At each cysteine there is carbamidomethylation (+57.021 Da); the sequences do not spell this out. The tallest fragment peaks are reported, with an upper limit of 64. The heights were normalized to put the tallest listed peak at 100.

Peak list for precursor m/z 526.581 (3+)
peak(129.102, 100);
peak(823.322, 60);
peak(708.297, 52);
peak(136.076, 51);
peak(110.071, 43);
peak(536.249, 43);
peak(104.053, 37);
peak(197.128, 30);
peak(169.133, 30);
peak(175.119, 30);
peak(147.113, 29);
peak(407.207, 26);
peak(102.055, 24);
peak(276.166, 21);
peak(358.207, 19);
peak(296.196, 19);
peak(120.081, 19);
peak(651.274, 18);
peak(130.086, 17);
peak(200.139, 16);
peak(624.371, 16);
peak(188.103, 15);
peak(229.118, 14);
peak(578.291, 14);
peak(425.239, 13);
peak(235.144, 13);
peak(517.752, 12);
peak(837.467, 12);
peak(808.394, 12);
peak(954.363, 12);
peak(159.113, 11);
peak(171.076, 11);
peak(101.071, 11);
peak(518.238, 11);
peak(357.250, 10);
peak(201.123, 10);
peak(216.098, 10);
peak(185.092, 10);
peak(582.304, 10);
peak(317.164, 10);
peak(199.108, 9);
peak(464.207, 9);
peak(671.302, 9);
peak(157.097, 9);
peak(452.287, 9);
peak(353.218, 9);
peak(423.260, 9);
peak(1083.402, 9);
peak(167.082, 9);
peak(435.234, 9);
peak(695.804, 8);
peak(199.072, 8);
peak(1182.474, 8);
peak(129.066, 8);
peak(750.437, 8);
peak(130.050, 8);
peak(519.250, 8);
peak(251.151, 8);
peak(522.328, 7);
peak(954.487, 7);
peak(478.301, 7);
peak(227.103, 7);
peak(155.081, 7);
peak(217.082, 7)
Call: AKPVVEMDGDEMTR (confidence 98%)
Elemental formula: C64H108N18O24S2 | Intensity explained: 38% | Bonds covered: 11 of 13 | Precursor neutral mass: 1576.721 Da | Peptide ends: one end was not made by the enzyme | Order not shown by the fragments: A1-K2, P3-V4
Fragment matches: 823.322 [y7], 708.297 [y6], 536.249 [y4], 104.053 [Imm-M], 175.119 [y1], 407.207 [y3], 102.055 [Imm-E], 276.166 [y2], 296.196 [internal PVV], 651.274 [y5], 200.139 [b2], 624.371 [b6], 425.239 [internal PVVE], 954.363 [y8], 518.238 [y4-H2O], 671.302 [internal PVVEMD], 1083.402 [y9], 1182.474 [y10], 478.301 [b5-NH3]

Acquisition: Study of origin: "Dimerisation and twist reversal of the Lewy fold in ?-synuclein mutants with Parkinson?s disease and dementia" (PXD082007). Organism(s): Homo sapiens. The sample: material: brain; extract: sarkosyl-insoluble fraction; clinical group: Parkinson's disease; method: label-free LC-MS/MS, Q Exactive Plus. Protein digestion was performed with trypsin. MS2 fragmentation method: HCD.